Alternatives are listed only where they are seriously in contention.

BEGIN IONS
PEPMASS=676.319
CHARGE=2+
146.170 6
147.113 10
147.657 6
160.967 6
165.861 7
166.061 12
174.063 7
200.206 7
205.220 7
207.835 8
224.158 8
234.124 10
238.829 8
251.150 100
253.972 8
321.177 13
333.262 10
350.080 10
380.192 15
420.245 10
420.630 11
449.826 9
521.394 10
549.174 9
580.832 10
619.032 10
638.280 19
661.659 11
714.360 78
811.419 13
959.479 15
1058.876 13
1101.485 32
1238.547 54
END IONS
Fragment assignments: y1 +K (147.113), y6 (714.360), y9 +EEE (1101.485), y10 +H (1238.547), b2 +LH (251.150), b3 +E (380.192), b5 +EE (638.280)
Peptide matches:
1) LHEEEPPQNMK | 99%
Monoisotopic mass: 1350.6238 Da; Bonds covered: 5 of 10; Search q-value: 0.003; Species: Mus musculus; Neutral mass: 1350.623 Da

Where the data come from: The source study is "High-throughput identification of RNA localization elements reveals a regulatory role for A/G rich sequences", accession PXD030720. In terms of species, the sample is from Mus musculus. Desthiobiotinylated in vitro transcribed RNA probes on streptavidin beads incubated with differentiated CAD or N2a cell lysate; eluates TCA-precipitated, microwave-assisted trypsin digestion; nanoAcquity UPLC with Q Exactive, HCD; MaxQuant label-free. Sample details: material: RNA pull-down eluate from differentiated neuronal cell lysate; extract: desthiobiotinylated RNA affinity purification. Proteins were subjected to digestion with trypsin. Instrument | Q Exactive HF. Where isotope peaks gave a fragment's charge, it was converted to its singly charged m/z.